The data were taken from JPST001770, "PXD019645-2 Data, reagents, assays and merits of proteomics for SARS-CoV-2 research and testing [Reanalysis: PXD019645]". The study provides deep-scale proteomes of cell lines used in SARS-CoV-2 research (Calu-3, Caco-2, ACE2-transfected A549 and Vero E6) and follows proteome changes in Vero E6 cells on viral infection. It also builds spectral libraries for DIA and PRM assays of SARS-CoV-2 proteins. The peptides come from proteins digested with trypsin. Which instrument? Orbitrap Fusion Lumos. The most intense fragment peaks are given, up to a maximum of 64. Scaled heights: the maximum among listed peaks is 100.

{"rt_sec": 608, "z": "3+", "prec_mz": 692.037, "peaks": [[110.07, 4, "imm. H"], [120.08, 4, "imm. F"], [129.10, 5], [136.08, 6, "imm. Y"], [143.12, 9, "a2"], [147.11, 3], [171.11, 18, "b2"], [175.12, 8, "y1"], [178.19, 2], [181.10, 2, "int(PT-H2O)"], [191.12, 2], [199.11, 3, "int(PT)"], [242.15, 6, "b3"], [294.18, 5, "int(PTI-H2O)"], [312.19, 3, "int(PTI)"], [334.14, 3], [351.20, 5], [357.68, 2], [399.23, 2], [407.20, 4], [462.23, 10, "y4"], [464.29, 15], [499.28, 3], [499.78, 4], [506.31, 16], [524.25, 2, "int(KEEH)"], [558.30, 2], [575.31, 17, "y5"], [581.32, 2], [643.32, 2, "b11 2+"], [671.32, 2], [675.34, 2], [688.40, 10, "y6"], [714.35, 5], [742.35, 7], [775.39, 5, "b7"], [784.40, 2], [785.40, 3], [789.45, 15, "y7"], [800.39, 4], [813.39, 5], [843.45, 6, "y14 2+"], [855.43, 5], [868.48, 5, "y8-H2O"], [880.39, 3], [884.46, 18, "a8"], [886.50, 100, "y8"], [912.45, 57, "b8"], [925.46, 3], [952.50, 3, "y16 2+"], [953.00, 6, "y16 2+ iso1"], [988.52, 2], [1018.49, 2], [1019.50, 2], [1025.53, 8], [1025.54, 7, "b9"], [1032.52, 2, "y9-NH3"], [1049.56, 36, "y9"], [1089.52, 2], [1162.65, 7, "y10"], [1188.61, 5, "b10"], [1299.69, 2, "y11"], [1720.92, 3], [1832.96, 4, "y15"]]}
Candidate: VAAFKEEHIYPTIIGTER
Confidence: very high
Close rivals: nothing close
Elemental formula: C95H148N24O28 | Theoretical neutral mass: 2073.0895 Da | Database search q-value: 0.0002 | Residues the ladder does not order: V1-A2, K5-E7, G15-E17